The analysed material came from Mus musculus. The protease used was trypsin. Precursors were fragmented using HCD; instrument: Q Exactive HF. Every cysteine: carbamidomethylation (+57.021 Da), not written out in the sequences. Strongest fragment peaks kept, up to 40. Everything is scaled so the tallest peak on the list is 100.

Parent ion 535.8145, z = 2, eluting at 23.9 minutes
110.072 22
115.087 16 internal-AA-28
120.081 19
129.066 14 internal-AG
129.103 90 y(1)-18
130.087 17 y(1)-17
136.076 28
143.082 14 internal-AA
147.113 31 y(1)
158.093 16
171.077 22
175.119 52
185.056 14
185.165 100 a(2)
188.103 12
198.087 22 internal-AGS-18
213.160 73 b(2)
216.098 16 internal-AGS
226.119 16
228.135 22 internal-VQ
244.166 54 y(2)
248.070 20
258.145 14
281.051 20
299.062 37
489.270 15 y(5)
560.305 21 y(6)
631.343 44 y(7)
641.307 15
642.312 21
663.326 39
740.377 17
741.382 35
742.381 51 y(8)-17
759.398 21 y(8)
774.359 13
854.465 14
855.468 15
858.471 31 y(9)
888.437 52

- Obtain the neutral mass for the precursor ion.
  1069.614 Da = 2 × (m/z − 1.00728).

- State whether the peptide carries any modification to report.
  None to report.

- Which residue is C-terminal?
  Lysine (K)

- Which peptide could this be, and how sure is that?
  VLVQAAGSTPK
How sure: very strong

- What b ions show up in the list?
  b2.

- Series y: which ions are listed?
  y1, y2, y5, y6, y7, y8 and y9.

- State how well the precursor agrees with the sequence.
  That is an error of +1.2 ppm, since the calculated m/z is 535.8139.

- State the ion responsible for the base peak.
  Identity of m/z 185.165: a(2) - the first 2 residues (VL), charge 1+, minus CO.